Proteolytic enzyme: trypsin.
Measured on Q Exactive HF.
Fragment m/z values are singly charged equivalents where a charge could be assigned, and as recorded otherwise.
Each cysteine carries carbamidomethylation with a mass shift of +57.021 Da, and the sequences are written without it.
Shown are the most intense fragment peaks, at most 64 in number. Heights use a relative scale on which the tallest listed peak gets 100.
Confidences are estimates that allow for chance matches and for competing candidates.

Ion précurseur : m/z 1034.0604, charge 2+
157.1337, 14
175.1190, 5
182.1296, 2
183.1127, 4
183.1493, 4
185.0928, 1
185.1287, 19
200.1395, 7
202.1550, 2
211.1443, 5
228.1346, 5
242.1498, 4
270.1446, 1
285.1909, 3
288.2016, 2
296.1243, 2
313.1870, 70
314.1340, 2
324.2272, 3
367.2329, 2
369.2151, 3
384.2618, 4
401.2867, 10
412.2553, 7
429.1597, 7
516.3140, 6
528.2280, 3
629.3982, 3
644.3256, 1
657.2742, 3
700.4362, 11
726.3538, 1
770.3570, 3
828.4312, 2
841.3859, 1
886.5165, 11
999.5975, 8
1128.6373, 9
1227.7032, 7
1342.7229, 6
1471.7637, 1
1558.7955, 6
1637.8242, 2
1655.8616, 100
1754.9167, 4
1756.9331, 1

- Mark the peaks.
  y1 at 175.1190; y2 at 288.2016; y3 at 401.2867; y4 at 516.3140; y5 at 629.3982; y6 at 700.4362; y7 at 886.5165; y8 at 999.5975; y9 at 1128.6373; y10 at 1227.7032; y11 at 1342.7229; y12 at 1471.7637; y13 at 1558.7955; y14 at 1655.8616; y14(2+) at 828.4312; y15 at 1754.9167; b2 at 185.1287; b3 at 313.1870; b4 at 412.2553; y3-NH3 at 384.2618; a2 at 157.1337; a3 at 285.1909; internal PS at 185.0928; internal QV-CO at 200.1395; internal QV at 228.1346; internal LQ at 242.1498; internal PSE-H2O at 296.1243; internal PSE at 314.1340; internal PSED at 429.1597; internal PSEDV at 528.2280; internal PSEDVE at 657.2742

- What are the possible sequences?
  ALQVPSEDVELWAIDIIR (99%)

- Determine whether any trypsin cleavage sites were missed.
  It has none.